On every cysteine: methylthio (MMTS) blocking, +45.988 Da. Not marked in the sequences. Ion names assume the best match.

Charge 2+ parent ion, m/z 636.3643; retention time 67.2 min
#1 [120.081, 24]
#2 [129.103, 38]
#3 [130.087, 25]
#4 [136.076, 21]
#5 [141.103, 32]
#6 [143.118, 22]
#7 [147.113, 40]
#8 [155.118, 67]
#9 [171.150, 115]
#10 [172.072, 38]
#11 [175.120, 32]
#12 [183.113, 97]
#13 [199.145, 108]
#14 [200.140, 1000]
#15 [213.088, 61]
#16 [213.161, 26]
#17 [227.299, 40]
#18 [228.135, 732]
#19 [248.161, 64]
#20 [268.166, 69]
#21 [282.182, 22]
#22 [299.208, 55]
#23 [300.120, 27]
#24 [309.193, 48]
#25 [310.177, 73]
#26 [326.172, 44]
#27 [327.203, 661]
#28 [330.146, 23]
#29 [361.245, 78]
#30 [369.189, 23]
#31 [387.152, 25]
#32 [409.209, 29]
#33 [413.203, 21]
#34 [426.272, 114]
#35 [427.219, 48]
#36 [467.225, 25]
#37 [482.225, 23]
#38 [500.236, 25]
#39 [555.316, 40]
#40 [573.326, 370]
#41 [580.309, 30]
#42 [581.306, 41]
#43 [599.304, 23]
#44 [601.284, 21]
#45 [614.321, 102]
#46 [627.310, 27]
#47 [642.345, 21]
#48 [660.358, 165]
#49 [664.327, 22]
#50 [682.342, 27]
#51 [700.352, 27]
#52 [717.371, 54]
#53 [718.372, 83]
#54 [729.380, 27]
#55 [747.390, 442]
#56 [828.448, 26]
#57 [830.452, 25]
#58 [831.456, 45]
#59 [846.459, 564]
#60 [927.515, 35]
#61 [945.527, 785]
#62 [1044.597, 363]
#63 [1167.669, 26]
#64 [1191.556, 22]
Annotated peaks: a2 = 200.140, y9 = 945.527, b2 = 228.135, b3 = 327.203, y8 = 846.459, y7 = 747.390, y5 = 573.326, y10 = 1044.597, y6 = 660.358, int. VV-CO = 171.150, b4 = 426.272, int. VV = 199.145, y3 = 361.245, b3-NH3 = 310.177, y2 = 248.161, int. PD = 213.088, a3 = 299.208, int. PDLT = 427.219, b3-H2O = 309.193, int. PDL = 326.172, y1 = 147.113, y5-H2O = 555.316, y1-H2O = 129.103, y9-H2O = 927.515, y7-H2O = 729.380, int. SPD = 300.120, y8-H2O = 828.448, int. LV = 213.161, int. SSPD = 387.152, y1-NH3 = 130.087, y6-H2O = 642.345, int. SPDL = 413.203
Sequence: NLVVVSSPDLTK
How sure: 0.99
Runners-up: none
Theoretical neutral mass: 1270.7133 Da | Precursor error: +0.6 ppm | Bond coverage: 9 of 11 | Measured neutral mass: 1270.714 Da | Order not shown by the fragments: N1-L2, P8-D9

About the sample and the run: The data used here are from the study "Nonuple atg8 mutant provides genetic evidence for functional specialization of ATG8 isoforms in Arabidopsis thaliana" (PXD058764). The sample material stems from Arabidopsis thaliana. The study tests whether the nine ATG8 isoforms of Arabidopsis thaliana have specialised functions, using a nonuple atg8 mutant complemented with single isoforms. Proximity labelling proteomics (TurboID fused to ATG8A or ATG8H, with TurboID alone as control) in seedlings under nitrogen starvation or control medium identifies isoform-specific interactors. Conditions of this sample: strain: Col-0; material: seedlings, 7-day-old; extract: streptavidin pull-down of biotinylated proteins, on-bead trypsin digest. Proteins were digested with trypsin. Fragmentation: HCD; instrument: Orbitrap Exploris 480.